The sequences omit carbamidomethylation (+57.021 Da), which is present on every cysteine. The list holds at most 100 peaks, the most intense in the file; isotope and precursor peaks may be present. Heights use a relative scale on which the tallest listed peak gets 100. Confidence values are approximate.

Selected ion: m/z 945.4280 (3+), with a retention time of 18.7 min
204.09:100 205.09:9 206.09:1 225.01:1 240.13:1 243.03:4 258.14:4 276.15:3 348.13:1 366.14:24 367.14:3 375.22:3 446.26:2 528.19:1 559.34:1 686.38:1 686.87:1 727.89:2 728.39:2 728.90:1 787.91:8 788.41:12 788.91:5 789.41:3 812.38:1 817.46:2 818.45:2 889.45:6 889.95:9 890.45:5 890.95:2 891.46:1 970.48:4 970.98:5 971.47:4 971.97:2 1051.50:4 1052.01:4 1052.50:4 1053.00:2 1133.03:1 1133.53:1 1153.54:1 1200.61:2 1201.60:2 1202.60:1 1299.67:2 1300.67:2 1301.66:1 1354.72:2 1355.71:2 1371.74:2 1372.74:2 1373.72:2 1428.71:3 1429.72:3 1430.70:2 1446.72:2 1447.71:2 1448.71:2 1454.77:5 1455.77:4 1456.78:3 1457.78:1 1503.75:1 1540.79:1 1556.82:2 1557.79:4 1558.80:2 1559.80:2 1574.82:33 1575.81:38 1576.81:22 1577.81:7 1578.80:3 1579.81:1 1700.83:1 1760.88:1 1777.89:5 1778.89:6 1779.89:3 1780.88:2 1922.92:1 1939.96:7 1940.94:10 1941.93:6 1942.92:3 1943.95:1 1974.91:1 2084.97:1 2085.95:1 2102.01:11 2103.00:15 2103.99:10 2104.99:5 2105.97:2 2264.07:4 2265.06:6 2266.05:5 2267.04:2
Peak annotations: 276.15 [y2]; 375.22 [y3]; 446.26 [y4]; 258.14 [y2-18]; 204.09 [HexNAc]; 366.14 [HexHexNAc]; 528.19 [Hex2HexNAc]; 686.38 [Y0(2+)]; 787.91 [Y1(2+)]; 889.45 [Y2(2+)]; 970.48 [Y3(2+)]; 1051.50 [Y4(2+)]; 1371.74 [Y0]; 1574.82 [Y1]; 1777.89 [Y2]; 1939.96 [Y3]; 2102.01 [Y4]; 2264.07 [Y5]; 205.09 [HexNAc 13C]; 206.09 [HexNAc 13C2]; 367.14 [HexHexNAc 13C]; 686.87 [Y0(2+) 13C]; 788.41 [Y1(2+) 13C]; 788.91 [Y1(2+) 13C2]; 789.41 [Y1(2+) 13C3]; 889.95 [Y2(2+) 13C]; 890.45 [Y2(2+) 13C2]; 890.95 [Y2(2+) 13C3]; 970.98 [Y3(2+) 13C]; 971.47 [Y3(2+) 13C2]; 971.97 [Y3(2+) 13C3]; 1052.01 [Y4(2+) 13C]; 1052.50 [Y4(2+) 13C2]; 1053.00 [Y4(2+) 13C3]; 1372.74 [Y0 13C]; 1575.81 [Y1 13C]; 1576.81 [Y1 13C2]; 1577.81 [Y1 13C3]; 1778.89 [Y2 13C]; 1779.89 [Y2 13C2]; 1780.88 [Y2 13C3]; 2103.00 [Y4 13C]; 2103.99 [Y4 13C2]; 2104.99 [Y4 13C3]; 2265.06 [Y5 13C]; 2266.05 [Y5 13C2]; 2267.04 [Y5 13C3]
Ranked matches:
1. CRPIN[Glycan:HexNAc4Hex4]ATLAVEK isolated at M+2 (90%)
Monoisotopic mass: 2831.2628 Da; Share of listed intensity explained: 80%; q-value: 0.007; Order not fixed by the main ion series: C1-L8, E11-K12

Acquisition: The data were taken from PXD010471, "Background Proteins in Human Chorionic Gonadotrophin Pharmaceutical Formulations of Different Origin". Sample origin: Homo sapiens. Protein cleavage by trypsin. Note that the data were acquired on Q Exactive with HCD fragmentation.